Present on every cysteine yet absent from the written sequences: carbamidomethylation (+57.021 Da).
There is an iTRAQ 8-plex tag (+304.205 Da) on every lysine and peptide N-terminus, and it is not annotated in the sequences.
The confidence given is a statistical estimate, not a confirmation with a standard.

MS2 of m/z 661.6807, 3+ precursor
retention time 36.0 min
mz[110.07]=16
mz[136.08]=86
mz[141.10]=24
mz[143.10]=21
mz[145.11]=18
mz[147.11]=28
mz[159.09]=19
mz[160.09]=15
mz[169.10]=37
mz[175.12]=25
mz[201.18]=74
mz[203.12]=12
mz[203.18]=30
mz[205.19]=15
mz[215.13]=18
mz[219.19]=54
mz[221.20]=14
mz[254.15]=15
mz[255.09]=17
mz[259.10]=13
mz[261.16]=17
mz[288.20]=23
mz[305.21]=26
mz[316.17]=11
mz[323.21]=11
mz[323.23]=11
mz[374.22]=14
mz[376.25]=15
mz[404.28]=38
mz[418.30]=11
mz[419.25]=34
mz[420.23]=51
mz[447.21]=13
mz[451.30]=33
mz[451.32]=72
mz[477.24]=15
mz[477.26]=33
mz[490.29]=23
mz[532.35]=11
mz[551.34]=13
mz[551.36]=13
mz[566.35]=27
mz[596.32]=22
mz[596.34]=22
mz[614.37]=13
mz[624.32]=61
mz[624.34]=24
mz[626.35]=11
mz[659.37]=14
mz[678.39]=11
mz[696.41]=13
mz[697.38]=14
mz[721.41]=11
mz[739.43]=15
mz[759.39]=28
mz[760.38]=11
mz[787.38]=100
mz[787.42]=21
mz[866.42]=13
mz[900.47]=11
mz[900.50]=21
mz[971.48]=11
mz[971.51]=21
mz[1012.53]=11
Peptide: DGFYIAPAFMDK 99%
Modified residues: only the fixed ones; Formula: C79[13C]14H139N19[15N]2O24S; Calculated monoisotopic mass: 1982.0433 Da; Error: -11.6 ppm; Matched intensity: 36%; Bonds covered: 9 of 11; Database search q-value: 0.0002; Neutral mass: 1982.020 Da; Order not shown by the fragments: P7-F9
What each peak is: 136.08 = immonium Y | 305.21 = whole tag | 420.23 = b(1) | 451.32 = y(1) | 477.26 = b(2) | 566.35 = y(2) | 596.34 = a(3) | 624.32 = b(3) | 697.38 = y(3) | 759.39 = a(4) | 787.38 = b(4) | 900.47 = b(5) | 971.51 = b(6) | 1012.53 = y(6)

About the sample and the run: Taxon: Arachis hypogaea. Experimental condition: run type: fraction series; material: shell; extract: high-pH reversed-phase peptide fraction; itraq channels: mixed treatment conditions. Proteins were cut into peptides with trypsin. The measurements were made on TripleTOF 5600.